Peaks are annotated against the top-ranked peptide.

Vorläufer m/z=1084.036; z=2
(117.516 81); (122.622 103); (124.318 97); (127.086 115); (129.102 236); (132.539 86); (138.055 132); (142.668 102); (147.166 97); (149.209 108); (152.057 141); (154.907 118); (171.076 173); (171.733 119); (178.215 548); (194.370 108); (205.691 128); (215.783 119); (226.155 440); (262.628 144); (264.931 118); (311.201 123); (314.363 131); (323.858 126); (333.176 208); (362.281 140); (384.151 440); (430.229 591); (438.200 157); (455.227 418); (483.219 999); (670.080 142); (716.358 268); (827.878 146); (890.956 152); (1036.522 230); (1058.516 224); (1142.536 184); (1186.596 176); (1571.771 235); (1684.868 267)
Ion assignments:
333.176: y3
430.229: y4
716.358: y7
1058.516: y10
1186.596: y11
1571.771: y15
384.151: b4
483.219: b5
171.076: a2
455.227: a5
226.155: internal PK
Sequences that fit:
* [Gln->pyro-Glu]-QSANVLGEAQKLNDSQAPKAD (90%)
PTMs: cyclisation to pyroglutamate on the N-terminus
Monoisotopic mass: 2166.0553 Da
Cleavages seen: 8 of 20
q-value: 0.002

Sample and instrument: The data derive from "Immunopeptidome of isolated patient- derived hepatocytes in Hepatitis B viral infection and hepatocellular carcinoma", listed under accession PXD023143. Organism: Homo sapiens. Conditions of this sample: extract: HLA-I bound peptides (immunoprecipitation). These are peptides measured without any protease digest. Run on Orbitrap Fusion Lumos, fragmented with HCD.